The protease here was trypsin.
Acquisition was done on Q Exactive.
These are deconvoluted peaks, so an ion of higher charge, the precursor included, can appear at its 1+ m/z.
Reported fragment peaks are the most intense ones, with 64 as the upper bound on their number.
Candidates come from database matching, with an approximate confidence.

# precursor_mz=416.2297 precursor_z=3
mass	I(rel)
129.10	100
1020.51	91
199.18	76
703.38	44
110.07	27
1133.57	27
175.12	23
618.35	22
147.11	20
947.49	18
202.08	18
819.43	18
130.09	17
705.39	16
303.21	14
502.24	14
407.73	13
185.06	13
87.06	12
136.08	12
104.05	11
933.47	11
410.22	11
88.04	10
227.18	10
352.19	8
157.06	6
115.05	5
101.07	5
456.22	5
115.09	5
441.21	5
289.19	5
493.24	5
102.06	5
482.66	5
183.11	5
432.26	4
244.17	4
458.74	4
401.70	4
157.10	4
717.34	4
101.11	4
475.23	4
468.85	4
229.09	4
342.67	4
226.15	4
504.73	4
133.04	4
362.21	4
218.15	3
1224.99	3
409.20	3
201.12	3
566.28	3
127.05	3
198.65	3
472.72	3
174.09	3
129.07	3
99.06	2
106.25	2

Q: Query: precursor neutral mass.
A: 1245.667 Da = 3 × (m/z − 1.00728).

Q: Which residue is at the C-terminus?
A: Arginine (R).

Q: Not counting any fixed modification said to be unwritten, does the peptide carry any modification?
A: None.

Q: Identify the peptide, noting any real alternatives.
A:
#1 LISNNSSVEKR [0.99]

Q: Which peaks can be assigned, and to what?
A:
m/z 87.06: imm. N
m/z 101.11: imm. K
m/z 102.06: imm. E
m/z 174.09: int. SN-CO
m/z 175.12: y1
m/z 183.11: int. IS-H2O
m/z 199.18: a2
m/z 201.12: int. IS
m/z 202.08: int. SN
m/z 227.18: b2
m/z 229.09: int. NN
m/z 303.21: y2
m/z 401.70: y7-NH3^2
m/z 410.22: y7^2
m/z 432.26: y3
m/z 502.24: y9-NH3^2
m/z 618.35: y5
m/z 705.39: y6
m/z 819.43: y7
m/z 933.47: y8
m/z 1020.51: y9
m/z 1133.57: y10

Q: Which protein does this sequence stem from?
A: Actin-like protein 6A (NEMVEDRAFT_v1g157748, A7REX7), residues 384 to 394.

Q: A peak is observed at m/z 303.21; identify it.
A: The signal at m/z 303.21 is annotated y2: the last 2 residues (KR), charge 1+.

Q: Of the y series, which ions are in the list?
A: y1, y2, y3, y5, y6, y7, y8, y9 and y10.

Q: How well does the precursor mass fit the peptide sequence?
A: The theoretical m/z is 416.2298, which gives an error of -0.4 ppm.